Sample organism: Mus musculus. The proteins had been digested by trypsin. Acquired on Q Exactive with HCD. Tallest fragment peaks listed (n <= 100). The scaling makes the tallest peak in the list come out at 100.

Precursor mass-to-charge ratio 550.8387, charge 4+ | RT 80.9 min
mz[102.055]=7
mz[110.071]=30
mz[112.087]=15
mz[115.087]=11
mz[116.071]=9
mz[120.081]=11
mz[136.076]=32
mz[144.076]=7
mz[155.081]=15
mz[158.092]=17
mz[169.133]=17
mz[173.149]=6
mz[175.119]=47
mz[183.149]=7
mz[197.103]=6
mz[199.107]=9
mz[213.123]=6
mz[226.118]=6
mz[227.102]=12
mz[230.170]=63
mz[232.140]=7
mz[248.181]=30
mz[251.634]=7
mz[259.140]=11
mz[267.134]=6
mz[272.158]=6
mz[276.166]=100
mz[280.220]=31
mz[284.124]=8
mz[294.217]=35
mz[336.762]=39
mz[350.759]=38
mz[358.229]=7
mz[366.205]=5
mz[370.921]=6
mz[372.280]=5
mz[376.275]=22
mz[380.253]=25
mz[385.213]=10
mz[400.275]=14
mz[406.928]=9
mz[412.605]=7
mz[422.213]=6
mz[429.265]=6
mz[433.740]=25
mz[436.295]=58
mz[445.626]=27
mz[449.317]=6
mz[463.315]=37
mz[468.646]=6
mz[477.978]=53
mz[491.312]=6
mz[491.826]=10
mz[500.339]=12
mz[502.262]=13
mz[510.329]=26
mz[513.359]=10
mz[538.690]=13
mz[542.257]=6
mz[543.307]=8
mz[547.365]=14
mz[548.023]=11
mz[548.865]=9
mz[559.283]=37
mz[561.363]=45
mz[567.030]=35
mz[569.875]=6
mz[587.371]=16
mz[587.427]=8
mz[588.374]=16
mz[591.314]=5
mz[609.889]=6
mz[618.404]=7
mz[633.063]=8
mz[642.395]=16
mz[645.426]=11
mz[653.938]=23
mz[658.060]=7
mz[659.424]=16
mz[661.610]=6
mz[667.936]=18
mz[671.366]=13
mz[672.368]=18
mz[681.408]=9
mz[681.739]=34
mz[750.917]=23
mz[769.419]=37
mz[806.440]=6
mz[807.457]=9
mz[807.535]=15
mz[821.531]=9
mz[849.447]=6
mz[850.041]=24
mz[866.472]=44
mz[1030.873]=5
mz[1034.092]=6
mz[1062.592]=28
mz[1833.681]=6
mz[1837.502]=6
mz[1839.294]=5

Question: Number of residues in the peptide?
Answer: It contains 16 residues.

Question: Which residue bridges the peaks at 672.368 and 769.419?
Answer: Delta = 97.051; match: proline (P) (residue mass 97.053).

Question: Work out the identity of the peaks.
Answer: 175.119: y_1 +R | 276.166: y_2 +T | 502.262: y_4 +PE | 251.634: y_4²⁺ | 559.283: y_5 +G | 672.368: y_6 +L | 769.419: y_7 +P | 385.213: y_7²⁺ | 866.472: y_8 +P | 433.740: y_8²⁺ | 1062.592: y_10 +PV | 750.917: y_14²⁺ | 807.457: y_15²⁺ +L | 587.427: b_1 +(+229.16)-K(+229.16) | 294.217: b_1²⁺ | 350.759: b_2²⁺ +L | 463.315: b_4²⁺ +PQ | 491.826: b_5²⁺ +G | 569.875: b_6²⁺ +R | 380.253: b_6³⁺ | 618.404: b_7²⁺ +P | 412.605: b_7³⁺ | 667.936: b_8²⁺ +V | 445.626: b_8³⁺ | 477.978: b_9³⁺ +P | 510.329: b_10³⁺ +P | 821.531: b_11²⁺ +L | 548.023: b_11³⁺ | 850.041: b_12²⁺ +G | 567.030: b_12³⁺ | 642.395: b_14³⁺ +PE | 158.092: y_1-NH3 | 259.140: y_2-NH3 | 542.257: y_5-NH3 | 849.447: y_8-NH3 | 561.363: b_6-NH3²⁺ | 609.889: b_7-NH3²⁺ | 659.424: b_8-NH3²⁺ | 155.081: internal-GP | 199.107: internal-PE-CO | 226.118: internal-PQ | 227.102: internal-PE | 284.124: internal-GPE | 591.314: internal-PPLGPE | 102.055: immonium E | 112.087: immonium R-NH3 | 230.170: tag ion

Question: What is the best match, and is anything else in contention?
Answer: (+229.16)-K(+229.16)LPQGRPVPPLGPETR, probability 99%